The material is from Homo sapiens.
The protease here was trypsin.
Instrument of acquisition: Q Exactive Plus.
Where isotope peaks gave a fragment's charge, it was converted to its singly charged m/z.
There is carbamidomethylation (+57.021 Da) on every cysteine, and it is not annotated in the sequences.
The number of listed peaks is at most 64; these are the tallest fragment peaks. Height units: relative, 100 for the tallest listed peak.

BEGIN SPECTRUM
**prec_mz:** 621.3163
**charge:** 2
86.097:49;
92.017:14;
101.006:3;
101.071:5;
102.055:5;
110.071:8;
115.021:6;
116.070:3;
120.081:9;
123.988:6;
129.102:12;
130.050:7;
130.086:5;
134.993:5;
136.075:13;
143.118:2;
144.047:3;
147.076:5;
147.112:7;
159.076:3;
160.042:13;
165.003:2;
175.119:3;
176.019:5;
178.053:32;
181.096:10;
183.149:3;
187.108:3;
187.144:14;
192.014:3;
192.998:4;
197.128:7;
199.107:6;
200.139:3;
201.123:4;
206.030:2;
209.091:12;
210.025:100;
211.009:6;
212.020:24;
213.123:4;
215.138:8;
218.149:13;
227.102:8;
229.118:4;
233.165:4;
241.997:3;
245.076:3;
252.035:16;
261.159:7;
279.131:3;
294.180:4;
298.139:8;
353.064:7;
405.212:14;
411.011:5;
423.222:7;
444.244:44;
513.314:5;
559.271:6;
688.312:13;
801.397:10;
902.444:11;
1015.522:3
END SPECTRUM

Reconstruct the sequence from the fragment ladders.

Precursor: m/z 621.3163; charge: 2+; neutral mass: 1240.618 Da.

y ions in order from the C-terminus, measured from water plus a proton (19.018):
y1 147.112: +128.094 = K
y2 218.149: +71.037 = A
y4 444.244: +226.095 = possibly E + P
y5 559.271: +115.027 = D
y6 688.312: +129.041 = maybe E
y7 801.397: +113.085 = L/I
y8 902.444: +101.047 = T
y9 1015.522: +113.078 = L/I
Gap between the last y ion and the whole peptide (MH+): 226.10 = possibly E + P

Reading, N- to C-terminus: [gap 226.10]LTL[gap 129.041]D[gap 226.095]AK (unresolved stretches are given as masses). L = Leu or Ile.

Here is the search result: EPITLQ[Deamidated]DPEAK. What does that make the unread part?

226.10 = EP (calculated 226.095)
129.041 = Q[Deamidated] (calculated 129.043)
226.095 = PE (calculated 226.095)
Whole peptide: calculated 1240.619 Da, measured 1240.618.

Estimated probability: 99%
Peak annotations: [(86.097, "imm. L/I"), (444.244, "y4+"), (218.149, "y2+"), (688.312, "y6+"), (209.091, "b2-H2O+"), (129.102, "y1-H2O+"), (902.444, "y8+"), (801.397, "y7+"), (227.102, "b2+"), (298.139, "int PEA"), (147.112, "y1+"), (423.222, "b4-H2O+"), (199.107, "a2+"), (559.271, "y5+"), (130.086, "y1-NH3+"), (102.055, "a1+"), (201.123, "y2-NH3+"), (200.139, "y2-H2O+"), (1015.522, "y9+")]